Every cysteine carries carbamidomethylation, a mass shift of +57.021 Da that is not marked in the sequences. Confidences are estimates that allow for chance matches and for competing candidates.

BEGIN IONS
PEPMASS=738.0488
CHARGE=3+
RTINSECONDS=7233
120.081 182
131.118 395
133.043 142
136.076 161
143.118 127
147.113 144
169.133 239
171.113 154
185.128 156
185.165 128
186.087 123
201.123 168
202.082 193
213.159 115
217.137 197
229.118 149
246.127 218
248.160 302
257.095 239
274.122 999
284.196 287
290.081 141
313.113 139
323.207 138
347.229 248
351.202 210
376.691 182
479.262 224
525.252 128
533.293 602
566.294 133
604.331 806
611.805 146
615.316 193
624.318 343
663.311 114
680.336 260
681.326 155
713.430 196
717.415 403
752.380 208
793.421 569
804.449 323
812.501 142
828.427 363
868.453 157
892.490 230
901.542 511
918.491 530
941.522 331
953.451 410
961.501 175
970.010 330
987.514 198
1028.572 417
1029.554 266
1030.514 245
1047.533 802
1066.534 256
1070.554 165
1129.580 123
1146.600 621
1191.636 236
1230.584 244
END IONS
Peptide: ICPGPVQSNIVENSLAGEVTK (confident)
Modified residues: only the fixed ones
Calculated monoisotopic mass: 2211.1205 Da
Share of listed intensity explained: 56%
Backbone bonds with an ion: 15 of 20
Neutral mass: 2211.125 Da
Fragment annotation:
133.043: imm. C(cam)
147.113: y1
185.128: int LA
185.165: int IV-CO
201.123: int SL
202.082: int SN
213.159: int IV
229.118: int VE
246.127: a2
248.160: y2
274.122: b2
347.229: y3
351.202: int PGPV
479.262: int PGPVQ
525.252: b5
533.293: y5
566.294: int PGPVQS
604.331: y6
624.318: b6
717.415: y7
752.380: b7
804.449: y8
918.491: y9
953.451: b9
961.501: y19-NH3++
970.010: y19++
1030.514: y10-NH3
1047.533: y10
1066.534: b10
1129.580: y11-NH3
1146.600: y11

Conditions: The sample was obtained from Homo sapiens. Experimental condition: material: prostate tissue, FFPE radical prostatectomy; extract: whole cell protein extract, FASP digest; method: super-SILAC spike-in, SAX fractionation, Q Exactive. The peptide ions were fragmented by HCD.